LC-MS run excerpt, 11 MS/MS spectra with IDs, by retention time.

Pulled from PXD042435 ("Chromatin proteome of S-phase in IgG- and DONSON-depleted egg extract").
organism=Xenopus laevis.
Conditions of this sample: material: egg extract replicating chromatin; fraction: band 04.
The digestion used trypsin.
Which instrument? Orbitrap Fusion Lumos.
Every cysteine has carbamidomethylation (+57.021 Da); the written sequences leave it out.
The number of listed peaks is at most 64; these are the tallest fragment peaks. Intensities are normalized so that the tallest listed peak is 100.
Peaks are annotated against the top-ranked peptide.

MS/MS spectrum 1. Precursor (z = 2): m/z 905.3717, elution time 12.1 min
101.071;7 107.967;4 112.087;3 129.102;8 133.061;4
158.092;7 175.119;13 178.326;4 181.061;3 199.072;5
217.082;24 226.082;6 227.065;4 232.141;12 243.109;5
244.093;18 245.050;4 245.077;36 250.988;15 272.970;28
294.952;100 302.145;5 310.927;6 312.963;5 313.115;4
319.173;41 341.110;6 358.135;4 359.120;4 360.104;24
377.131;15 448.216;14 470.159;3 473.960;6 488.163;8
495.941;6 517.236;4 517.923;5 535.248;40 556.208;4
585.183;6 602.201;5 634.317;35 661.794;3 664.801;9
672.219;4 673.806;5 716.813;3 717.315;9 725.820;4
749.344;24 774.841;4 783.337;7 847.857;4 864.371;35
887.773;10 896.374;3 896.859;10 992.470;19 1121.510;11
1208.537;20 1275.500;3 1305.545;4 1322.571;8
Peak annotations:
175.119,y1 +R
232.141,y2 +G
319.173,y3 +S
448.216,y4 +E
535.248,y5 +S
634.317,y6 +V
749.344,y7 +D
864.371,y8 +D
992.470,y9 +K
1121.510,y10 +E
1208.537,y11 +S
1322.571,y12 +N
661.794,y12++
725.820,y13++ +Q
783.337,y14++ +D
847.857,y15++ +E
245.077,b2 +DE
360.104,b3 +D
488.163,b4 +Q
602.201,b5 +N
1275.500,b11
158.092,y1-NH3
302.145,y3-NH3
517.236,y5-H2O
1305.545,y12-NH3
716.813,y13-H2O++
717.315,y13-NH3++
227.065,b2-H2O
585.183,b5-NH3
672.219,b6-NH3
217.082,a2
896.374,prec-H2O++
896.859,prec-NH3++
243.109,internal QN
244.093,internal DQ
358.135,internal DQN
101.071,Q immonium
112.087,R-NH3 immonium
Top candidate: DEDQNSEKDDVSESGR
Assignment confidence: 0.99
Other possibilities: nothing close

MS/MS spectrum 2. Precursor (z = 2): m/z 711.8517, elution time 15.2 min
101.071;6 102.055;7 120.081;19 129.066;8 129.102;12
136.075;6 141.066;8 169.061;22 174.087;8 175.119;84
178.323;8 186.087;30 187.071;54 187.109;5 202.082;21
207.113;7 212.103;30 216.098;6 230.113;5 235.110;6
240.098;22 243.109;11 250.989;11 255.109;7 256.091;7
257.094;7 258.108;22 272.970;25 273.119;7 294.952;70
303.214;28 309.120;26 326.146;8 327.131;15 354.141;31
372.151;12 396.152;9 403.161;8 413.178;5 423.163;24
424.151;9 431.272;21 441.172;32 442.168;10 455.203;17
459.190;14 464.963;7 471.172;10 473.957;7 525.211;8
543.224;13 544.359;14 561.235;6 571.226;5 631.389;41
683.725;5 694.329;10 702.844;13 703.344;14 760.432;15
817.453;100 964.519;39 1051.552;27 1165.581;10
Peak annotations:
175.119,y1 +R
303.214,y2 +K
431.272,y3 +Q
544.359,y4 +L
631.389,y5 +S
760.432,y6 +E
817.453,y7 +G
964.519,y8 +F
1051.552,y9 +S
187.071,b2 +EG
258.108,b3 +A
372.151,b4 +N
169.061,b2-H2O
240.098,b3-H2O
354.141,b4-H2O
441.172,b5-H2O
102.055,a1
230.113,a3
702.844,prec-H2O++
703.344,prec-NH3++
129.066,internal GA
174.087,internal NS-CO
186.087,internal AN
202.082,internal NS
207.113,internal SF-CO
235.110,internal SF
243.109,internal GAN
255.109,internal ANS-H2O
273.119,internal ANS
101.071,Q immonium
120.081,F immonium
Top candidate: EGANSFGESLQKR
Assignment confidence: 0.99
Other possibilities: nothing close

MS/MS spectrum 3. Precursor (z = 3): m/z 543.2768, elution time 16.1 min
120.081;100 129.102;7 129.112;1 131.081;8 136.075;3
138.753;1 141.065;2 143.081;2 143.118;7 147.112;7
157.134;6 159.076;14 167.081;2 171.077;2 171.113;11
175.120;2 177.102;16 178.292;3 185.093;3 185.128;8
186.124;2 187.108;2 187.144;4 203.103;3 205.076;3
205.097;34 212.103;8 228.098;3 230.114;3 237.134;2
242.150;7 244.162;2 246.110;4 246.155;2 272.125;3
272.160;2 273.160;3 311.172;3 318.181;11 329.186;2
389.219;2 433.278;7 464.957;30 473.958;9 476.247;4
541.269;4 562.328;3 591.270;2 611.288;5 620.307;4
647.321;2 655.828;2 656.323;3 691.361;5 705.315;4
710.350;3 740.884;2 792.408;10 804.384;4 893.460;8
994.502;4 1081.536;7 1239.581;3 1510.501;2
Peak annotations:
147.112,y1 +K
433.278,y4 +TGK
562.328,y5 +E
691.361,y6 +E
792.408,y7 +T
893.460,y8 +T
994.502,y9 +T
1081.536,y10 +S
541.269,y10++
620.307,y12++ +SA
655.828,y13++ +A
740.884,y15++ +GL
205.097,b2 +FG
318.181,b3 +L
389.219,b4 +A
476.247,b5 +S
129.102,y1-H2O
647.321,y13-NH3++
177.102,a2
131.081,internal AS-CO
141.065,internal AS-H2O
143.118,internal GL-CO
157.134,internal LA-CO
159.076,internal AS
171.113,internal GL
185.093,internal TT-H2O
185.128,internal LA
186.124,internal GK
203.103,internal TT
212.103,internal ASA-H2O
228.098,internal SAS-H2O
230.114,internal ASA
242.150,internal GLA
246.110,internal SAS
272.160,internal LAS
120.081,F immonium
Top candidate: FGLASASTTTEETGKK
Assignment confidence: 0.99
Other possibilities: nothing close

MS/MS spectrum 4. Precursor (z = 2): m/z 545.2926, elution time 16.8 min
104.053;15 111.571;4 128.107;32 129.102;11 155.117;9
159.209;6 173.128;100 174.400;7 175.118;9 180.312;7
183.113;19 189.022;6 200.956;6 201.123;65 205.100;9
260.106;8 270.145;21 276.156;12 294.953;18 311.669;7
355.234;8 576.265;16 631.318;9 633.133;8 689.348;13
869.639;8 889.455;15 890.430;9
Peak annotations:
276.156,y2 +EK
576.265,y5 +AND
689.348,y6 +L
889.455,y8 +SL
201.123,b2 +VT
129.102,y1-H2O
183.113,b2-H2O
270.145,b3-H2O
173.128,a2
Top candidate: VTSLLANDEK
Assignment confidence: 0.90
Other possibilities: nothing close
From protein: ATPase family, AAA domain containing 2B L homeolog isoform X1 (atad2b.L, A0A1L8GBQ6)

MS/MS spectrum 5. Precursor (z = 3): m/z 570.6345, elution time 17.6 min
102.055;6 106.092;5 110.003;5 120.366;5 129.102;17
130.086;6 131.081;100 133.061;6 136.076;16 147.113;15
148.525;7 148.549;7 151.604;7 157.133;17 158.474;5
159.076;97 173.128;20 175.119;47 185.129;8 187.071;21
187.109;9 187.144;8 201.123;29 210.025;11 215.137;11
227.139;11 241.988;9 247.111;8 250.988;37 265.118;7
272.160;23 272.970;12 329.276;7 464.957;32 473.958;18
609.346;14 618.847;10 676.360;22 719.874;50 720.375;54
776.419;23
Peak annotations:
175.119,y1 +R
609.346,y5
618.847,y11++
676.360,y12++ +D
719.874,y13++ +S
776.419,y14++ +I
159.076,b2 +SA
272.160,b3 +I
131.081,a2
157.133,internal AI-CO
173.128,internal IS-CO
185.129,internal AI
187.071,internal DA
201.123,internal IS
720.375,y13++ isotope
Top candidate: SAISDTDALARPSLHR
Assignment confidence: 0.90
Other possibilities: nothing close
From protein: Nuclear pore complex protein Nup153 (nup153.S, A0A1L8FSD4)

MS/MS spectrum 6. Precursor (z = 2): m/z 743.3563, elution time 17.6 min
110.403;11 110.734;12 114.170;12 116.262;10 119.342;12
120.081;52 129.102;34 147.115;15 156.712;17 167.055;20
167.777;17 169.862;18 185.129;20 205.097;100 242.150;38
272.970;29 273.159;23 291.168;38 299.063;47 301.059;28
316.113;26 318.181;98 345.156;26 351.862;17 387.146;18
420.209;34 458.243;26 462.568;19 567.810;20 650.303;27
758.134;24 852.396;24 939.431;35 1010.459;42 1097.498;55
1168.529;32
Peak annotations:
147.115,y1 +K
291.168,y3 +SG
420.209,y4 +E
650.303,y6 +TE
852.396,y8 +TT
939.431,y9 +S
1010.459,y10 +A
1097.498,y11 +S
1168.529,y12 +A
205.097,b2 +FG
318.181,b3 +L
129.102,y1-H2O
273.159,y3-H2O
458.243,b5-H2O
185.129,internal LA
242.150,internal GLA
120.081,F immonium
Top candidate: FGLASASTTTEESGK
Assignment confidence: 0.99
Other possibilities: nothing close
From protein: Nuclear pore complex protein Nup153 (nup153.S, A0A1L8FSD4)

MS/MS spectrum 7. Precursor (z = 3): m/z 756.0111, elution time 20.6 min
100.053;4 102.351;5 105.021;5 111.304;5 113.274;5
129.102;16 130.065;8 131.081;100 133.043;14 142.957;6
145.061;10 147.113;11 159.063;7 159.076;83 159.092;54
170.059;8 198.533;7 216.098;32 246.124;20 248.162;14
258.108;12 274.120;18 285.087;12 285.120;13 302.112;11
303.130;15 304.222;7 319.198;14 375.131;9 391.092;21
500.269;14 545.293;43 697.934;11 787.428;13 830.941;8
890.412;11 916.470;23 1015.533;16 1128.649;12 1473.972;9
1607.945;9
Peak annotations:
147.113,y1 +K
248.162,y2 +T
319.198,y3 +A
545.293,y5 +PE
787.428,y7 +NK
916.470,y8 +E
1015.533,y9 +V
159.076,b2 +SA
216.098,b3 +G
303.130,b4 +S
129.102,y1-H2O
285.120,b4-H2O
131.081,a2
145.061,internal GS
246.124,internal SW-CO
274.120,internal SW
302.112,internal WD
375.131,internal CDV
391.092,internal DCD
133.043,C(cam) immonium
159.092,W immonium
Top candidate: SAGSWDCDVCLVENKPEATK
Assignment confidence: 0.99
Other possibilities: nothing close

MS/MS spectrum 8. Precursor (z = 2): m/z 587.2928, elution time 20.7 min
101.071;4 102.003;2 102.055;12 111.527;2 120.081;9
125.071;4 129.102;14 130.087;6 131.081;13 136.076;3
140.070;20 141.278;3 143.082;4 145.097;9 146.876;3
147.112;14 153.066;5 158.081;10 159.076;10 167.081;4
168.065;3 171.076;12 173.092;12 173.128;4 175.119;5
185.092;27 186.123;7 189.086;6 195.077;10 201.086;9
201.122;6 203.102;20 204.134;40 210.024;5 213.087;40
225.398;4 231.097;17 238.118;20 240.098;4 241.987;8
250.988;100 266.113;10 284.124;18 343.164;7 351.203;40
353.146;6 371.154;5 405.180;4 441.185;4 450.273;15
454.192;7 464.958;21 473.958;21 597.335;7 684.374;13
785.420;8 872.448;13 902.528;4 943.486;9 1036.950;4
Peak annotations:
147.112,y1 +K
204.134,y2 +G
351.203,y3 +F
450.273,y4 +V
597.335,y5 +F
684.374,y6 +S
785.420,y7 +T
872.448,y8 +S
943.486,y9 +A
231.097,b2 +ET
129.102,y1-H2O
130.087,y1-NH3
186.123,y2-H2O
213.087,b2-H2O
284.124,b3-H2O
371.154,b4-H2O
102.055,a1
203.102,a2
120.081,F immonium
Top candidate: ETASTSFVFGK
Assignment confidence: 0.99
Other possibilities: nothing close

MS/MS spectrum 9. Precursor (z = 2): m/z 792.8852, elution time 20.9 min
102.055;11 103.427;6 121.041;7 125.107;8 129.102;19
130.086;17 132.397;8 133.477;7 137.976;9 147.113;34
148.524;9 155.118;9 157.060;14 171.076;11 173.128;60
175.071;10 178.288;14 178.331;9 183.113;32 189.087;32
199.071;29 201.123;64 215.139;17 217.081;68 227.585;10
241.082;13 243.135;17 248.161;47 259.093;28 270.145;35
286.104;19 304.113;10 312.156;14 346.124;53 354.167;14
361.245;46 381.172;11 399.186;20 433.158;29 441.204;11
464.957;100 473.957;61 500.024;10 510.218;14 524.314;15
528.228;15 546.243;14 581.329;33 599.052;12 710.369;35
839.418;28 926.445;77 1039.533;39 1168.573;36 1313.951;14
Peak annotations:
147.113,y1 +K
248.161,y2 +T
361.245,y3 +L
581.329,y5 +GY
710.369,y6 +E
839.418,y7 +E
926.445,y8 +S
1039.533,y9 +L
1168.573,y10 +E
201.123,b2 +LS
546.243,b5 +SEE
129.102,y1-H2O
130.086,y1-NH3
183.113,b2-H2O
270.145,b3-H2O
399.186,b4-H2O
528.228,b5-H2O
173.128,a2
157.060,internal SS-H2O
175.071,internal SS
189.087,internal SE-CO
199.071,internal SE-H2O
215.139,internal LT
217.081,internal SE
241.082,internal EE-H2O
243.135,internal EL
259.093,internal EE
286.104,internal SSE-H2O
304.113,internal SSE
346.124,internal SEE
433.158,internal SSEE
102.055,E immonium
Top candidate: LSSEELSEEGYLTK
Assignment confidence: 0.99
Other possibilities: nothing close

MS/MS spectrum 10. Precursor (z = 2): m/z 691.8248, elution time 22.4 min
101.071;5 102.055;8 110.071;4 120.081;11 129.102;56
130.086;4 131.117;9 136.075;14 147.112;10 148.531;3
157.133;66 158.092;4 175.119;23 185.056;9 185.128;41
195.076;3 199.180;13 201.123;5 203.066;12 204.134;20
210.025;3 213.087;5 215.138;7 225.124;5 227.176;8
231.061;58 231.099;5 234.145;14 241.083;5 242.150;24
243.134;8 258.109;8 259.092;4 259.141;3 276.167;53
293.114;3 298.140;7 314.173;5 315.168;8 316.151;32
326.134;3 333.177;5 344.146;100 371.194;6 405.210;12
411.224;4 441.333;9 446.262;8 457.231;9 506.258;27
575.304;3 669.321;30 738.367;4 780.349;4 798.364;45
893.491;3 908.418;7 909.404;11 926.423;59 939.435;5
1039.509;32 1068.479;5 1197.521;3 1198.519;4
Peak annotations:
175.119,y1 +R
276.167,y2 +T
405.210,y3 +E
506.258,y4 +T
669.321,y5 +Y
798.364,y6 +E
926.423,y7 +Q
1039.509,y8 +L
231.061,b2 +DD
344.146,b3 +I
457.231,b4 +L
158.092,y1-NH3
259.141,y2-NH3
780.349,y6-H2O
908.418,y7-H2O
909.404,y7-NH3
326.134,b3-H2O
203.066,a2
316.151,a3
199.180,internal IL-CO
213.087,internal TE-H2O
227.176,internal IL
231.099,internal TE
242.150,internal LQ
258.109,internal QE
293.114,internal EY
371.194,internal LQE
101.071,Q immonium
102.055,E immonium
136.075,Y immonium
Top candidate: DDILQEYTETR
Assignment confidence: 0.99
Other possibilities: nothing close

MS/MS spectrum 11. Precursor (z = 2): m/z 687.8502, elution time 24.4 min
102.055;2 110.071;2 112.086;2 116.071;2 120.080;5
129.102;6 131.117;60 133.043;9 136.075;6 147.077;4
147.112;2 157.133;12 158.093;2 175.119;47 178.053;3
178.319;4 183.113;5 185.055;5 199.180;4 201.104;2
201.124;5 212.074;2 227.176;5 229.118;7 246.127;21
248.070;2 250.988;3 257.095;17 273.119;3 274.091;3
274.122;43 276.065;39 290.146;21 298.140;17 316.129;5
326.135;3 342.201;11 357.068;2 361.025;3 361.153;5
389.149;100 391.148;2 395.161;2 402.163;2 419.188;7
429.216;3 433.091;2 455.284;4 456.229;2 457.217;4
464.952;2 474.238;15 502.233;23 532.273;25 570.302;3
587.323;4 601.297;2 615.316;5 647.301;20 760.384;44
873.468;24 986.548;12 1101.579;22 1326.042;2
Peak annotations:
175.119,y1 +R
290.146,y2 +D
419.188,y3 +E
532.273,y4 +I
647.301,y5 +D
760.384,y6 +L
873.468,y7 +I
986.548,y8 +L
1101.579,y9 +D
274.122,b2 +LC
389.149,b3 +D
502.233,b4 +L
615.316,b5 +I
158.093,y1-NH3
273.119,y2-NH3
402.163,y3-NH3
246.127,a2
361.153,a3
474.238,a4
587.323,a5
199.180,internal LI-CO
201.124,internal DL-CO
227.176,internal LI
229.118,internal DL
248.070,internal CD-CO
276.065,internal CD
342.201,internal DLI
455.284,internal DLIL
102.055,E immonium
112.086,R-NH3 immonium
133.043,C(cam) immonium
Top candidate: LCDLILDIEDR
Assignment confidence: 0.99
Other possibilities: nothing close